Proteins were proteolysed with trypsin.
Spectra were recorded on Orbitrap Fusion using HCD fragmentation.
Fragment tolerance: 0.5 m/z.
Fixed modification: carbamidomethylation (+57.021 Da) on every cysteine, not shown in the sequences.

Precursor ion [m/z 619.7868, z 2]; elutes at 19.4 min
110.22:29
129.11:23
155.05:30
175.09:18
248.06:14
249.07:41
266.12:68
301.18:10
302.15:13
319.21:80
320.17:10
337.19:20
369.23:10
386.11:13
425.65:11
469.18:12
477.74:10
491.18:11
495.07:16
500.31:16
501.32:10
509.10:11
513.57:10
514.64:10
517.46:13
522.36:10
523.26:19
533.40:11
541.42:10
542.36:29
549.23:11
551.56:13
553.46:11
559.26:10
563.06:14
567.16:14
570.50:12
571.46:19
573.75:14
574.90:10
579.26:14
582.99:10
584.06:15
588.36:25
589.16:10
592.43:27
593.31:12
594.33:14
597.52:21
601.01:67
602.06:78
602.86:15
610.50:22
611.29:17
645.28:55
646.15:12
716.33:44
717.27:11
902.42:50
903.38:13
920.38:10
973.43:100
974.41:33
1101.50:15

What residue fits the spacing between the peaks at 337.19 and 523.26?
A difference of 186.07 is observed; it matches tryptophan (W), residue mass 186.08.

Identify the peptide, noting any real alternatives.
  HQAWAGPGDGSR, confident

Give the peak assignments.
ion	m/z
y1	175.09
b2-H2O	248.06
b2-NH3	249.07
b2	266.12
y3-H2O	301.18
y3-NH3	302.15
y3	319.21
b3	337.19
y5	491.18
b4	523.26
y6	588.36
y6 M+1	589.16
b5	594.33
y7	645.28
y7 M+1	646.15
y8	716.33
y8 M+1	717.27
y9	902.42
b9	920.38
y10	973.43
y10 M+1	974.41
y11	1101.50

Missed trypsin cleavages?
Count: 0.

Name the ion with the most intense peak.
m/z 973.43 represents y10, namely the last 10 residues (AWAGPGDGSR), charge 1+.

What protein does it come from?
J domain-containing protein (N4G62_05180, A0A147J4Z7, Sphingomonas sanguinis), residues 98 to 109 (shared; other genes: 1).

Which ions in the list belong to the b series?
b2, b3, b4, b5 and b9.